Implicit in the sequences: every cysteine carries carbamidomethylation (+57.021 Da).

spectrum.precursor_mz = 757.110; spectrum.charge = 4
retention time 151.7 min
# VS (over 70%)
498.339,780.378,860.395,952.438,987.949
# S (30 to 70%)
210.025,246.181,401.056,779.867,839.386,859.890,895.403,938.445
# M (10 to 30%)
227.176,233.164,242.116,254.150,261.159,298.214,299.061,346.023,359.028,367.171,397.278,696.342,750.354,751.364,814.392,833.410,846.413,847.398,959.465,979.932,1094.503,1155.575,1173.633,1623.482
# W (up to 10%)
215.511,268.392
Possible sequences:
1. IFADFGGMVLANACGPCIGQWDRQDVK: 90%
Formula: C132H201N37O39S3
Matched intensity: 47%
Cleavages seen: 10 of 26
Source protein: Probable aconitate hydratase, mitochondrial (aco-2, P34455)
Organism: Caenorhabditis elegans
Measured neutral mass: 3024.411 Da
Matched peaks: 952.438 [y16 2+] | 860.395 [y23 3+] | 987.949 [y17 2+] | 246.181 [y2] | 938.445 [b9] | 895.403 [y15 2+] | 859.890 [y14 2+] | 779.867 [y13 2+] | 233.164 [a2] | 261.159 [b2] | 751.364 [y12 2+]

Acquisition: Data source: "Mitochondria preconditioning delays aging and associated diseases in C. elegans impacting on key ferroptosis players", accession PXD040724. The sample comes from Caenorhabditis elegans. Sample details: material: whole worms; extract: tryptic digest of worm lysate. The proteins were cleaved with trypsin. The instrument used was Q Exactive.